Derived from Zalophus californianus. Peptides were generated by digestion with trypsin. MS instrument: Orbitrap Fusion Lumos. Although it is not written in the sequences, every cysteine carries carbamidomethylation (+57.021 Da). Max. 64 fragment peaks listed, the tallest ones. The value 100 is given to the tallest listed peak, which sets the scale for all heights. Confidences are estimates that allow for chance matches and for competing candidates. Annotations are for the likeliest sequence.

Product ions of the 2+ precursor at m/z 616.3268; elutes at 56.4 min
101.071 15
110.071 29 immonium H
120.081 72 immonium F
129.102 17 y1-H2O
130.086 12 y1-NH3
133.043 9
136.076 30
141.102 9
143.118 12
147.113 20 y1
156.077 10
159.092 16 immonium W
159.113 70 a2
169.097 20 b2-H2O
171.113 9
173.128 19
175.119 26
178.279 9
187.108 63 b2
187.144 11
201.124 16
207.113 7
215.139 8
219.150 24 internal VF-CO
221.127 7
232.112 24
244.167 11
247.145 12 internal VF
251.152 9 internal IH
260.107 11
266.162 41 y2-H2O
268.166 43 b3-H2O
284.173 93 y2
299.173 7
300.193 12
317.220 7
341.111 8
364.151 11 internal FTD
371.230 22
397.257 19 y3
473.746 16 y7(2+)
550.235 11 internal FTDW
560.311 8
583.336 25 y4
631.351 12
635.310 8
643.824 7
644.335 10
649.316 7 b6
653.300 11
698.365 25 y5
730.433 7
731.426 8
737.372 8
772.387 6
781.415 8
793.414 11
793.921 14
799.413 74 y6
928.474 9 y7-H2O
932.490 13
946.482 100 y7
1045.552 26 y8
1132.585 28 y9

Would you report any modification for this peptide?
No.

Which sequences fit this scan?
VSVFTDWIHK (prob. 99%)